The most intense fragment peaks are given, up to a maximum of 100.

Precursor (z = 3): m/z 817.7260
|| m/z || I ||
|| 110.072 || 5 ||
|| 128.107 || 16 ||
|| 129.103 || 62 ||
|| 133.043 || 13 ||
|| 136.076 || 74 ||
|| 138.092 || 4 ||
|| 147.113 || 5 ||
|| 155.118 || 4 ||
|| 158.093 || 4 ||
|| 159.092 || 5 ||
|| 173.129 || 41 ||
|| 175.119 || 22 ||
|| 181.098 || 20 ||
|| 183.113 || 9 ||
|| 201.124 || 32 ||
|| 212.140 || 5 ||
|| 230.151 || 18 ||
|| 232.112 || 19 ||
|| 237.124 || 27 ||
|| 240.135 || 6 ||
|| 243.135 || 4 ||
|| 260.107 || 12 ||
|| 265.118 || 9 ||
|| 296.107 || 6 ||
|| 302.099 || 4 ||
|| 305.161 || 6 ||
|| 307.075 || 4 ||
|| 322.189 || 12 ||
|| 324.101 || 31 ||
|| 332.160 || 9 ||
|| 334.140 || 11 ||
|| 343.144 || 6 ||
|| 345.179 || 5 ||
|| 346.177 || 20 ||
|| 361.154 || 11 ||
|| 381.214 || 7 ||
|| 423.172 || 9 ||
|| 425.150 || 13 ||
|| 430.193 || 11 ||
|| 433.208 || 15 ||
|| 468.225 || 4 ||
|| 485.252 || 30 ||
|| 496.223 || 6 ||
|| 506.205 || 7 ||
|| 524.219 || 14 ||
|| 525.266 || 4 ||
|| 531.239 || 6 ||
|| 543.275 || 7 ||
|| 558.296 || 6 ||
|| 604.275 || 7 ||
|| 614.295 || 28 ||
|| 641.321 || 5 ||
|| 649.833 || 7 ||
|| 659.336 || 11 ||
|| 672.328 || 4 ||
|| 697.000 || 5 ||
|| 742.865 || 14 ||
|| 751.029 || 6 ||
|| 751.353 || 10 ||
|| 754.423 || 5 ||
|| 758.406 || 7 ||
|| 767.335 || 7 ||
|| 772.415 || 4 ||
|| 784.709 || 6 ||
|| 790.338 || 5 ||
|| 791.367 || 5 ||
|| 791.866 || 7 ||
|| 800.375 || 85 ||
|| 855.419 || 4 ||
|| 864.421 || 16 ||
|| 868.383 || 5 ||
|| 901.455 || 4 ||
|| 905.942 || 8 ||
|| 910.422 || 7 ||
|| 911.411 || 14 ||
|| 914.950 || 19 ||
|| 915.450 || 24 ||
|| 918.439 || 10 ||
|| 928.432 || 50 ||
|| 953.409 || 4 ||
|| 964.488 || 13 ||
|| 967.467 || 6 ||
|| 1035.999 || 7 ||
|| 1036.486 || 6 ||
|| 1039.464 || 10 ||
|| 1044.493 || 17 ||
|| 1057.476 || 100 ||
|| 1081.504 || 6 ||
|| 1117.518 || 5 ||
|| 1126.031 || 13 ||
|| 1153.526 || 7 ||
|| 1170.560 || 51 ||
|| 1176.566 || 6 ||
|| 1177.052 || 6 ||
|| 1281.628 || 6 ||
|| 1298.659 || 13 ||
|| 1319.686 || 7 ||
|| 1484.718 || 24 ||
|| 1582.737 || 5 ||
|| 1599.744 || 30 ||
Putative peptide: VTYC(+57.02)VTKDGEKIEQWEYFR, near certain
Formula: C111H163N27O34S
Monoisotopic mass: 2450.1576 Da
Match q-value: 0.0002
Species: Vibrio cholerae
Measured neutral mass: 2450.156 Da
Peak assignments: 133.043 [imm C(cam)], 136.076 [imm Y], 158.093 [y1-17], 159.092 [imm W], 173.129 [a2], 175.119 [y1], 183.113 [b2-18], 201.124 [b2], 212.140 [internal TK-18], 230.151 [internal TK], 232.112 [internal C(+57.02)V-28], 237.124 [internal TY-28], 243.135 [internal IE], 260.107 [internal C(+57.02)V], 265.118 [internal TY], 296.107 [internal YC(+57.02)-28], 302.099 [internal DGE], 305.161 [y2-17], 322.189 [y2], 324.101 [internal YC(+57.02)], 343.144 [internal C(+57.02)VT-18], 345.179 [internal TKD], 346.177 [b3-18], 361.154 [internal C(+57.02)VT], 423.172 [internal YC(+57.02)V], 425.150 [internal TYC(+57.02)], 430.193 [internal KDGE], 468.225 [y3-17], 485.252 [y3], 496.223 [a4], 506.205 [b4-18], 524.219 [b4], 614.295 [y4], 649.833 [y9(2+)], 742.865 [y11(2+)], 751.029 [y17(3+)], 784.709 [y18(3+)], 791.367 [y12-18(2+)], 791.866 [y12-17(2+)], 800.375 [y5], 855.419 [y13-18(2+)], 864.421 [y13(2+)], 905.942 [y14-18(2+)], 910.422 [y6-18], 911.411 [y6-17], 914.950 [y14(2+)], 915.450 [y14(2+) isotope], 928.432 [y6], 964.488 [y15(2+)], 967.467 [b8], 1039.464 [y7-18], 1044.493 [y16(2+)], 1057.476 [y7], 1117.518 [y17-17(2+)], 1126.031 [y17(2+)], 1153.526 [b10], 1170.560 [y8], 1176.566 [y18(2+)], 1281.628 [b11], 1298.659 [y9], 1484.718 [y11], 1582.737 [y12-17], 1599.744 [y12]

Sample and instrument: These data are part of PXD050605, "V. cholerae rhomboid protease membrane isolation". The sample is from Vibrio cholerae O1 biovar El Tor str. N16961. Sample conditions: strain: N16961; material: membrane fraction; fraction: gel band 10. Peptides were generated by digestion with trypsin. Instrument = Orbitrap Fusion Lumos.